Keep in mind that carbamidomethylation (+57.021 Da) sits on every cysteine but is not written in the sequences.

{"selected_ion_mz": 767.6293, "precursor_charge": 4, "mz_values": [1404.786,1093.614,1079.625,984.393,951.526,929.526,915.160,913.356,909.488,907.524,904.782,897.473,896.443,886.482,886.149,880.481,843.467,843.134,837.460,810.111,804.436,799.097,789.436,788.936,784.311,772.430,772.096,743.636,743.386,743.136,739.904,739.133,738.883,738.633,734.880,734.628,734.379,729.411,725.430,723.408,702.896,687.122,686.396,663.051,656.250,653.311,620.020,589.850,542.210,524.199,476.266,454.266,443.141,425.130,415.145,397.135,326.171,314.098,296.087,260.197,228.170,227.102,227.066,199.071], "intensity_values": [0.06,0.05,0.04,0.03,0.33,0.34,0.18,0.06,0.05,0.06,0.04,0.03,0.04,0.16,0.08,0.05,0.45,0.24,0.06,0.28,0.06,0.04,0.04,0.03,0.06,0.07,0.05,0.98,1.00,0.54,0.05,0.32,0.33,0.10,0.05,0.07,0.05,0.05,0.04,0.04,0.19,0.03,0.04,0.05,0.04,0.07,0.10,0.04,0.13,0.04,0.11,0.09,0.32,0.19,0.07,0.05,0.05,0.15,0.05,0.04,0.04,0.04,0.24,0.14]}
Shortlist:
* [+42.0106]-S[+79.9663]DSEVNQEAKPEVKPEVKPETHINLK (prob. 75%)
* [+42.0106]-SDS[+79.9663]EVNQEAKPEVKPEVKPETHINLK (prob. 25%)
Positional isomers that this scan does not fully resolve.
Labelled peaks for the leading candidate:
- 260.197: y2
- 725.430: y6
- 951.526: y8
- 476.266: y8(2+)
- 1079.625: y9
- 589.850: y10(2+)
- 1404.786: y12
- 702.896: y12(2+)
- 929.526: y16(2+)
- 620.020: y16(3+)
- 686.396: y18(3+)
- 1093.614: y19(2+)
- 729.411: y19(3+)
- 772.096: y20(3+)
- 810.111: y21(3+)
- 843.134: y22(3+)
- 886.149: y23(3+)
- 915.160: y24(3+)
- 227.066: b2-H3PO4
- 314.098: b3-H3PO4
- 443.141: b4-H3PO4
- 542.210: b5-H3PO4
- 656.250: b6-H3PO4
- 784.311: b7-H3PO4
- 913.356: b8-H3PO4
- 984.393: b9-H3PO4
- 743.136: precursor-H3PO4(4+)
- 227.102: int PE
- 228.170: int VK
- 326.171: int PEV
- 454.266: int KPEV
- 743.386: precursor-H3PO4(4+) iso1
- 743.636: precursor-H3PO4(4+) iso2
- 772.430: y20(3+) iso1
- 843.467: y22(3+) iso1
- 886.482: y23(3+) iso1

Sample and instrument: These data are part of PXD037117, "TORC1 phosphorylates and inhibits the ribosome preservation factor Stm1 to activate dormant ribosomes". Species in the dataset: Saccharomyces cerevisiae and Homo sapiens. Sample details: extract: phosphopeptides (Fe(III)-IMAC enrichment). Instrument: Orbitrap Fusion Lumos.